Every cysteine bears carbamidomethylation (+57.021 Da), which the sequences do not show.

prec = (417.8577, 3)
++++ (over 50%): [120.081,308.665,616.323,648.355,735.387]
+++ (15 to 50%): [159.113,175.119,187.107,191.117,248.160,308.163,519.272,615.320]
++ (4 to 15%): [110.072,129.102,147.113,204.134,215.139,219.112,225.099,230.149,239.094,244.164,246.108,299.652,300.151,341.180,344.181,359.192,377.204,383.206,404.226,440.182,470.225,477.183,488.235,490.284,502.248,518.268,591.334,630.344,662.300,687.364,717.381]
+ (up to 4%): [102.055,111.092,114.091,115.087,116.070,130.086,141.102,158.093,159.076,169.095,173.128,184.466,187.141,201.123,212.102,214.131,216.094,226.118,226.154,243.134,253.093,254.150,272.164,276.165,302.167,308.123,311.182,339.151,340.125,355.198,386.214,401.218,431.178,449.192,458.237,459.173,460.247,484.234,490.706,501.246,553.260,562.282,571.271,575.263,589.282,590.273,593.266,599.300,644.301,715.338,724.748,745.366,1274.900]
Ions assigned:
| m/z | ion |
|---|---|
| 102.055 | imm(E) |
| 110.072 | imm(H) |
| 129.102 | y1-H2O |
| 130.086 | y1-NH3 |
| 147.113 | y1 |
| 187.107 | y3++ |
| 225.099 | a2 |
| 226.154 | y2-H2O |
| 239.094 | b4++ |
| 244.164 | y2 |
| 253.093 | b2 |
| 339.151 | b6++ |
| 340.125 | b3 |
| 355.198 | y3-H2O |
| 431.178 | b8-H2O++ |
| 440.182 | b8++ |
| 449.192 | a4 |
| 459.173 | b4-H2O |
| 470.225 | y4-H2O |
| 477.183 | b4 |
| 488.235 | y4 |
| 575.263 | y5 |
| 590.273 | b5 |
| 662.300 | y6 |
Possible peptides: {"HDSHLSSDEPK": 0.90}
Modified residues: none | Chemical formula: C51H78N16O21 | Precursor mass error: -1.2 ppm | Matched intensity: 16% | Protein: Excitatory amino acid transporter 2 (Slc1a2, P43006) | Protein positions: 19-29 | Organism: Mus musculus | Peptide ends: one end was not made by the enzyme

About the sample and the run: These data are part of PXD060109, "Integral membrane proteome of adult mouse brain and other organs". The sample derives from Mus musculus. Sample details: genotype: wild type; material: forebrain; extract: integral membrane fraction (carbonate-extracted); time: adult. The digestion used trypsin.